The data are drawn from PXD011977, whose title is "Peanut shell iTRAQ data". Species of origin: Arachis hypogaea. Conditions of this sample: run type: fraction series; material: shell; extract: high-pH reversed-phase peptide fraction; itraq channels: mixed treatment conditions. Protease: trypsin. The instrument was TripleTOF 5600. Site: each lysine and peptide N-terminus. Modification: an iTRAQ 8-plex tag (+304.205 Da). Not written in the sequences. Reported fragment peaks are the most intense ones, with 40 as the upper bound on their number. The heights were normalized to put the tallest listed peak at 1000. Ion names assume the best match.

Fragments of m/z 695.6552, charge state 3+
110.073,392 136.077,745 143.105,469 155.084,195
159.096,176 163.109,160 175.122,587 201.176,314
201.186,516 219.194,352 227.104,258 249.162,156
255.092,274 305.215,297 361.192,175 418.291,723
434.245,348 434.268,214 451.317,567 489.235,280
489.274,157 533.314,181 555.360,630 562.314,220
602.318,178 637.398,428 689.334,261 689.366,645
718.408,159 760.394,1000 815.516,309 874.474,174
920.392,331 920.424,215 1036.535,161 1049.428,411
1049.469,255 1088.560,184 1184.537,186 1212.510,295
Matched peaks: 175.122 = y1 +R; 489.235 = y4 +QAD; 602.318 = y5 +L; 689.366 = y6 +S; 760.394 = y7 +A; 1036.535 = y9 +YL; 562.314 = b2 +EQ; 920.424 = b5 +QDD; 1049.469 = b6 +E; 1212.510 = b7 +Y; 1184.537 = a7; 136.077 = Y immonium; 305.215 = whole tag
Sequence: EQQDDEYLASLQADR
Confidence: near certain, 99%
Other candidates: none found
Calculated mass: 2083.9965 Da | Bond coverage: 9 of 14 | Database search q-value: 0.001 | Species: Arachis hypogaea